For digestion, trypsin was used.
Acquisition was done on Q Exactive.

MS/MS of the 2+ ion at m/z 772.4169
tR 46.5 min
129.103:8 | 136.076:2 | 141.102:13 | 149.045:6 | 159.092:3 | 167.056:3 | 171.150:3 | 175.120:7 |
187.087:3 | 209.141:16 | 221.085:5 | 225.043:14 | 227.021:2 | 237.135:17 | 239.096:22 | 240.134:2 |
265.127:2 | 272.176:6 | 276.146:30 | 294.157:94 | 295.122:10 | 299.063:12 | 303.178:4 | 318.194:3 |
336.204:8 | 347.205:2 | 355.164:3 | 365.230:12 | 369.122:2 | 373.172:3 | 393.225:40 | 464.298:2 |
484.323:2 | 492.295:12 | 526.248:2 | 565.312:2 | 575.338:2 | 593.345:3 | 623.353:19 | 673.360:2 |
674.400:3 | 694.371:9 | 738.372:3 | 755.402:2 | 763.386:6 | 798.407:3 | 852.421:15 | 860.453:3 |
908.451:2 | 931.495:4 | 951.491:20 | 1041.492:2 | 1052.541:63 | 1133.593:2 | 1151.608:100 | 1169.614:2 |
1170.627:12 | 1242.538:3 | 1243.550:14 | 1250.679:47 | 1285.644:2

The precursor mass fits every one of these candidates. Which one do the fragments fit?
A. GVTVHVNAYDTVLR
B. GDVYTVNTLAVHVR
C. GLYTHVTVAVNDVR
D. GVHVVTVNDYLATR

Best fit: D
Matched b and y ions per candidate: 4 for A, 2 for B, 2 for C and 13 for D.

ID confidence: confident
Assignments: 1151.608 -> y10, 294.157 -> b3, 1052.541 -> y9, 1250.679 -> y11, 393.225 -> b4, 276.146 -> b3-H2O, 951.491 -> y8, 623.353 -> y5, 237.135 -> internal VH, 209.141 -> internal VH-CO, 852.421 -> y7, 365.230 -> a4, 492.295 -> b5, 694.371 -> y12 2+, 129.103 -> a2, 336.204 -> internal VHV, 175.120 -> y1, 674.400 -> b7-H2O, 593.345 -> b6, 464.298 -> a5, 1133.593 -> y10-H2O, 347.205 -> y3, 136.076 -> immonium Y